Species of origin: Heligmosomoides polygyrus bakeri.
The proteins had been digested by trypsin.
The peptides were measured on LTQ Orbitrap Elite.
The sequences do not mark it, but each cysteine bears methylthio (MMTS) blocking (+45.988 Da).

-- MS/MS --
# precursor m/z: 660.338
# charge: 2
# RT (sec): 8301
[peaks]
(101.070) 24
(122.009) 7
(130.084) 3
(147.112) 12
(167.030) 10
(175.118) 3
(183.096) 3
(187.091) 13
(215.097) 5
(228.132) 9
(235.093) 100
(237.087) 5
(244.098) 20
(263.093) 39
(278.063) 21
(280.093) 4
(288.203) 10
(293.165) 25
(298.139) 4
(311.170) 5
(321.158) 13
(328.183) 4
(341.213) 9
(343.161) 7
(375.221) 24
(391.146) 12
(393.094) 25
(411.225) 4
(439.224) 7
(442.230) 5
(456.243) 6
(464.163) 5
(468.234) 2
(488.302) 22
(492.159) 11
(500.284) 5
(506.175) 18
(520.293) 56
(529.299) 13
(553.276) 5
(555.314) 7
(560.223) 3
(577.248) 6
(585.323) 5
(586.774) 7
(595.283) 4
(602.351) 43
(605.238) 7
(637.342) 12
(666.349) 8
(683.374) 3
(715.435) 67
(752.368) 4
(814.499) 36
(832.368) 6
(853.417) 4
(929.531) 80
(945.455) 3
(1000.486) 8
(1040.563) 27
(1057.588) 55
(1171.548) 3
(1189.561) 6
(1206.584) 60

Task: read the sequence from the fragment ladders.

Precursor m/z 660.338, charge 2+, neutral mass 1318.661 Da.

The y ions, taken from the C-terminus, build up from water plus a proton (19.018):
y1 147.112: +128.094 = K
y3 375.221: +228.109 = a gap that fits D + L/I, or E + V, or M + P (order open)
y4 488.302: +113.081 = L/I
y5 602.351: +114.049 = N
y6 715.435: +113.084 = L/I
y7 814.499: +99.064 = V
y8 929.531: +115.032 = D
y9 1057.588: +128.057 = Q
y10 1206.584: +148.996 = C(+45.99)
How far from the last y ion to MH+? 113.08 = L/I

The b series goes from the N-terminus, and its starting value is a proton (1.007):
b? 391.146: +390.139 = an unread stretch
b? 506.175: +115.029 = D
b? 605.238: +99.063 = V
b? 832.368: +227.130 = a gap that fits A + R, or L/I + N, or Q + V (order open)
b? 945.455: +113.087 = L/I
Subtracting water and the last b ion from MH+: 356.20 = an unread stretch

Together the steps give LCQDVLNL<228.109>K, with each open stretch written as its mass. Leu and Ile weigh the same, so both are written L.

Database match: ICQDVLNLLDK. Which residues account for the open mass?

228.109 = LD (calculated 228.111)
Peptide mass: 1318.662 Da (calculated).

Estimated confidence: 99%
Labelled peaks: 101.07: immonium Q; 130.08: y1-NH3; 147.11: y1; 228.13: int. LN; 235.09: a2; 278.06: int. CQ; 293.17: y5-NH3(2+); 343.16: int. QDV; 375.22: y3; 391.15: b3; 442.23: int. DVLN; 456.24: int. QDVL; 488.30: y4; 492.16: int. CQDV; 506.18: b4; 520.29: y9-H2O(2+); 529.30: y9(2+); 577.25: a5; 585.32: y5-NH3; 595.28: y10-NH3(2+); 602.35: y5; 605.24: b5; 715.44: y6; 814.50: y7; 832.37: b7; 929.53: y8; 945.46: b8; 1040.56: y9-NH3; 1057.59: y9; 1189.56: y10-NH3; 1206.58: y10